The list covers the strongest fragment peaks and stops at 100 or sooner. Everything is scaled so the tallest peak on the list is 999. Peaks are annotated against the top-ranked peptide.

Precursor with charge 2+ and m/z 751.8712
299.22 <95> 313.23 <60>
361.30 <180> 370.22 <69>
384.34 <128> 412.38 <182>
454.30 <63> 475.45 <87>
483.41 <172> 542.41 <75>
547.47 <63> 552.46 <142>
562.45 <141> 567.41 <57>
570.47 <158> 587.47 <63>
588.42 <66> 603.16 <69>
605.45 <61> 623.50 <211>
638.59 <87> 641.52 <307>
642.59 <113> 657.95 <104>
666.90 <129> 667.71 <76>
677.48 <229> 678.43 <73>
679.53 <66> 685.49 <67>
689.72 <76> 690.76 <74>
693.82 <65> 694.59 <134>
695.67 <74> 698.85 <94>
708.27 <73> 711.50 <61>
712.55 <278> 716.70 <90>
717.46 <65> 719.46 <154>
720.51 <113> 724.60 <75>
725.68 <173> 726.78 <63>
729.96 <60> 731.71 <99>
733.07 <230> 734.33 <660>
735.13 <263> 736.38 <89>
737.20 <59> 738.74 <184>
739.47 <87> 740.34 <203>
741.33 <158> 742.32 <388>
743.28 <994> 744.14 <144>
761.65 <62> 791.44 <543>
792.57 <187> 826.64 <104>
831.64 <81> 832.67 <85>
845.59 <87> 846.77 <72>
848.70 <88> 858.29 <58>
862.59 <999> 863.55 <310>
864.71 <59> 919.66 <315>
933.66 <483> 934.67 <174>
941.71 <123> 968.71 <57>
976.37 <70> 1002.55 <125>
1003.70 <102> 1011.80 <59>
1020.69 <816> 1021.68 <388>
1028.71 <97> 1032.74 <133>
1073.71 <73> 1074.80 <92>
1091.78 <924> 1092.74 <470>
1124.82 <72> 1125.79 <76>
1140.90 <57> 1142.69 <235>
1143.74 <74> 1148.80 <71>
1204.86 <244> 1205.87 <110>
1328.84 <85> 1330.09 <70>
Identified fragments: 299.22 -> b4; 361.30 -> y2; 384.34 -> a5; 412.38 -> b5; 475.45 -> y3; 483.41 -> b6; 552.46 -> b7-H2O; 562.45 -> y4; 570.47 -> b7; 603.16 -> y11 2+; 623.50 -> b8-H2O; 638.59 -> y12 2+; 641.52 -> b8; 642.59 -> b8 isotope; 666.90 -> y13 2+; 677.48 -> y5; 678.43 -> y5 isotope; 694.59 -> b9-H2O; 695.67 -> b9-H2O isotope; 712.55 -> b9; 716.70 -> y14 2+; 743.28 -> precursor-H2O 2+; 791.44 -> y6; 792.57 -> y6 isotope; 826.64 -> b10; 845.59 -> y7-NH3; 862.59 -> y7; 863.55 -> y7 isotope; 933.66 -> y8; 934.67 -> y8 isotope; 941.71 -> b11; 1002.55 -> y9-H2O; 1020.69 -> y9; 1021.68 -> y9 isotope; 1028.71 -> b12; 1073.71 -> y10-H2O; 1091.78 -> y10; 1092.74 -> y10 isotope; 1124.82 -> b13-H2O; 1125.79 -> b13-NH3; 1142.69 -> b13; 1143.74 -> b13 isotope; 1204.86 -> y11; 1205.87 -> y11 isotope; 1328.84 -> b14
Suggested sequence: AVGAIASAANDSNWR
P(correct): 99%
Modifications: none
Formula: C63H99N21O22
Calculated monoisotopic mass: 1501.7274 Da
Mass error: +0.3 ppm
Explained intensity: 64%
Precursor neutral mass: 1501.728 Da

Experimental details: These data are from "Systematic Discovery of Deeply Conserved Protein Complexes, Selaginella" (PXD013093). The sample under study is from Selaginella moellendorffii. Recorded for this sample: run type: fraction series; material: green tissue; extract: native protein extract, size exclusion chromatography; fraction: SEC fraction 05. Proteins were proteolysed with trypsin. Acquisition instrument: Orbitrap Fusion Lumos. Low-resolution MS/MS; allow 0.5 m/z on fragment masses.